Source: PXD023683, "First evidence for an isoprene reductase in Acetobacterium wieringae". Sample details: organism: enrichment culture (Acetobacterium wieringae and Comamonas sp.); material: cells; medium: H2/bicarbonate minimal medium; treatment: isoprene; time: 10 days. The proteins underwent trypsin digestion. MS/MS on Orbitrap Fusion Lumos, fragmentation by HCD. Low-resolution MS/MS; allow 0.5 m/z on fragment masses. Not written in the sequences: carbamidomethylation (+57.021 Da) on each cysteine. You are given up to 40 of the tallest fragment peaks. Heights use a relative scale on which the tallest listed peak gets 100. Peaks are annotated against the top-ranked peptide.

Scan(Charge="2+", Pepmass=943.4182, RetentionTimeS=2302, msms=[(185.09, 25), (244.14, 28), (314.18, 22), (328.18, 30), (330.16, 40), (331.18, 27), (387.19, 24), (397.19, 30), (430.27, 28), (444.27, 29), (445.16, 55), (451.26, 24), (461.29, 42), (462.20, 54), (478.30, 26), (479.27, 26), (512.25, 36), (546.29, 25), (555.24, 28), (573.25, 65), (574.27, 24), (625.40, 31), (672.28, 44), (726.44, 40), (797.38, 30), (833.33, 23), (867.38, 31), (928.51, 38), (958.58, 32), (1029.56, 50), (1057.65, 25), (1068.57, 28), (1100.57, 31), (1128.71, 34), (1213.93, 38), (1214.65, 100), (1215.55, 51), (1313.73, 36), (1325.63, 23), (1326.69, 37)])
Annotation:
mz,ion
397.19,y3 +SYK
512.25,y4 +D
625.40,y5 +I
726.44,y6 +T
797.38,y7 +A
928.51,y8 +M
1029.56,y9 +T
1100.57,y10 +A
1214.65,y11 +N
1313.73,y12 +V
330.16,b3 +(pyro)-QSM
445.16,b4 +D
573.25,b5 +Q
672.28,b6 +V
958.58,b9 +NAT
555.24,b5-H2O
574.27,b5 iso1
1215.55,y11 iso1
Ranked matches:
1) (pyro)-QSMDQVNATMATIDSYK (confident)
Mods: cyclisation to pyroglutamate on the N-terminus
Calculated monoisotopic mass: 1884.8234 Da
Precursor error: -0.8 ppm
Explained intensity: 54%
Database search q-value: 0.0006